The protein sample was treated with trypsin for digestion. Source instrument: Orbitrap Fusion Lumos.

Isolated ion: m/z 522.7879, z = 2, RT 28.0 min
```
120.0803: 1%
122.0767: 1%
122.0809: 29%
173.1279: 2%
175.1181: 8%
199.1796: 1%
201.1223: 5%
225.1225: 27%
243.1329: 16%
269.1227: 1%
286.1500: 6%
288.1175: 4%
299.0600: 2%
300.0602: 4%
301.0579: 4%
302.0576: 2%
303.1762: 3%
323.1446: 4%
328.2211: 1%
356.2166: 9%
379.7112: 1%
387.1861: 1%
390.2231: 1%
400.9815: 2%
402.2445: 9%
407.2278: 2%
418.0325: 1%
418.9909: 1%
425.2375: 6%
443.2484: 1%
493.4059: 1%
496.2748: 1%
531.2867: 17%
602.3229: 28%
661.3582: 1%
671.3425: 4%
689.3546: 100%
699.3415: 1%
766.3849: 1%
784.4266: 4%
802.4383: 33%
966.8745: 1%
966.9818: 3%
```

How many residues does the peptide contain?
9 residues in total.

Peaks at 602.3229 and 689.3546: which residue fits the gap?
The separation is 87.0317, consistent with serine (S) at residue mass 87.0320.

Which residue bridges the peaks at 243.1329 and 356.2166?
The residue matching the gap of 113.0837 is leucine or isoleucine (L/I), residue mass 113.0841.

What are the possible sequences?
1) (ac)-SILSAEVQR | confident, 99%

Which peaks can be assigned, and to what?
ion	m/z
LS-CO internal	173.1279
y1	175.1181
LS internal	201.1223
b2-H2O	225.1225
b2	243.1329
y2-NH3	286.1500
SAE internal	288.1175
y2	303.1762
a3	328.2211
b3	356.2166
SAEV internal	387.1861
y3	402.2445
b4-H2O	425.2375
b4	443.2484
b5-H2O	496.2748
y4	531.2867
y5	602.3229
y6-H2O	671.3425
y6	689.3546
y7-H2O	784.4266
y7	802.4383